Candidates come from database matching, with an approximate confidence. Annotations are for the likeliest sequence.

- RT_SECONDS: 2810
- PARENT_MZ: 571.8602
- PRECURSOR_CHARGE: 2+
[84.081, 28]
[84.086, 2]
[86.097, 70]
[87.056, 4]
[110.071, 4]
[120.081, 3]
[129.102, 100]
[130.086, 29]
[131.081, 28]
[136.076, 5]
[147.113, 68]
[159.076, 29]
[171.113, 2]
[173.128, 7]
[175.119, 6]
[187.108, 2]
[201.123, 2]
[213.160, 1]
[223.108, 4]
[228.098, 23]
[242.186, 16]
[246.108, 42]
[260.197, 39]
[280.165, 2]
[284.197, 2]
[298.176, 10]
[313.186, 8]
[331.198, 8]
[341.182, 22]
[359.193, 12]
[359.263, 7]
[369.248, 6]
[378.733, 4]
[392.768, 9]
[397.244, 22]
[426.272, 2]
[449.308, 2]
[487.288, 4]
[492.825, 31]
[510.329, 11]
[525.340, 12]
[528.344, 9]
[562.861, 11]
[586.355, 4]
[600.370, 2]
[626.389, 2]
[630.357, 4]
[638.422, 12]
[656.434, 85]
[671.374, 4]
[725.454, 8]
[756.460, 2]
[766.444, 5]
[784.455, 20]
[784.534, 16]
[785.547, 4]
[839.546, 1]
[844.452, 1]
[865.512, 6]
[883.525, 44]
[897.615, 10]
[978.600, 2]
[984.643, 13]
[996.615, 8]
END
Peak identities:
84.081  imm. K-NH3
86.097  imm. L/I
129.102  y1-H2O
130.086  y1-NH3
131.081  a2
147.113  y1
159.076  b2
173.128  int(SL-CO)
201.123  int(SL)
213.160  int(IV)
228.098  b3-H2O
242.186  y2-H2O
246.108  b3
260.197  y2
280.165  int(PSI-H2O)
298.176  int(PSI)
313.186  int(KPS)
331.198  a4
341.182  b4-H2O
359.193  b4
359.263  y3
392.768  y7^2+
397.244  int(PSIV)
426.272  int(SLKP)
449.308  y8^2+
487.288  b5
492.825  y9^2+
510.329  int(PSIVI)
528.344  y10^2+
562.861  parent-H2O^2+
638.422  y6-H2O
656.434  y6
671.374  b7
756.460  a8
766.444  b8-H2O
784.455  b8
784.534  y7
865.512  b9-H2O
883.525  b9
897.615  y8
978.600  b10-H2O
984.643  y9
996.615  b10
Best candidate: SASLKPSIVIK
Match probability: 0.99
Chemical formula: C52H95N13O15
Theoretical neutral mass: 1141.7071 Da
Mass error: -1.1 ppm
Backbone bonds with an ion: 9 of 10

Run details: The sample derives from Methylocystis hydrogenophila. Sample details: strain: SC2; material: cells. Proteins were proteolysed with trypsin. Which instrument? Q Exactive.